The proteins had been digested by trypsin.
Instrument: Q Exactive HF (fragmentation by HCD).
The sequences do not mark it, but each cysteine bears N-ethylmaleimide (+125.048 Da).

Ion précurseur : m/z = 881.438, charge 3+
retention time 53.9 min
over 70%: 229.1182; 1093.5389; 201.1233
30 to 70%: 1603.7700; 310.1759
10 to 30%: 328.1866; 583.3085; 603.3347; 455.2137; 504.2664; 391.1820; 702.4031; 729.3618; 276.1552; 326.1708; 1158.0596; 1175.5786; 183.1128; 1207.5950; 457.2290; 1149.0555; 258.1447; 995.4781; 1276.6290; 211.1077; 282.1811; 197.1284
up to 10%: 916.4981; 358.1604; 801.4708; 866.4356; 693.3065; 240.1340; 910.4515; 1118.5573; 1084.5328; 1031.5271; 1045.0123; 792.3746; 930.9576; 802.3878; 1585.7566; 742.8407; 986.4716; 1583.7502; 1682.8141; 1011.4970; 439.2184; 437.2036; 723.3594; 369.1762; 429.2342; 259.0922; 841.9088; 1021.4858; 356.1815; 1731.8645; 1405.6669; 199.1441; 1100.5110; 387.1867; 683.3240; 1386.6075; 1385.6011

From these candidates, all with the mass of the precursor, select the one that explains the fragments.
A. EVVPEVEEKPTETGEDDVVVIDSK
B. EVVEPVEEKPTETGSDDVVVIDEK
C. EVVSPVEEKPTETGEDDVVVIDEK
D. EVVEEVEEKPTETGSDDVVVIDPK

Candidate B: EVVEPVEEKPTETGSDDVVVIDEK. The number of matched b and y ions is 15 for A, 25 for B, 12 for C and 6 for D.

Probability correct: 0.99
Assignments:
276.1552  y(2) +EK
391.1820  y(3) +D
504.2664  y(4) +I
603.3347  y(5) +V
702.4031  y(6) +V
801.4708  y(7) +V
916.4981  y(8) +D
1031.5271  y(9) +D
1118.5573  y(10) +S
1175.5786  y(11) +G
1276.6290  y(12) +T
1405.6669  y(13) +E
1603.7700  y(15) +PT
802.3878  y(15)(2+)
1731.8645  y(16) +K
866.4356  y(16)(2+)
930.9576  y(17)(2+) +E
995.4781  y(18)(2+) +E
1045.0123  y(19)(2+) +V
1093.5389  y(20)(2+) +P
1158.0596  y(21)(2+) +E
1207.5950  y(22)(2+) +V
229.1182  b(2) +EV
328.1866  b(3) +V
457.2290  b(4) +E
258.1447  y(2)-H2O
1585.7566  y(15)-H2O
986.4716  y(18)-H2O(2+)
1084.5328  y(20)-H2O(2+)
1149.0555  y(21)-H2O(2+)
211.1077  b(2)-H2O
310.1759  b(3)-H2O
439.2184  b(4)-H2O
201.1233  a(2)
429.2342  a(4)
197.1284  int. PV
199.1441  int. VV
259.0922  int. EE
326.1708  int. VEP
358.1604  int. VEE
369.1762  int. EEK-H2O
387.1867  int. EEK
455.2137  int. EPVE
583.3085  int. PVEEK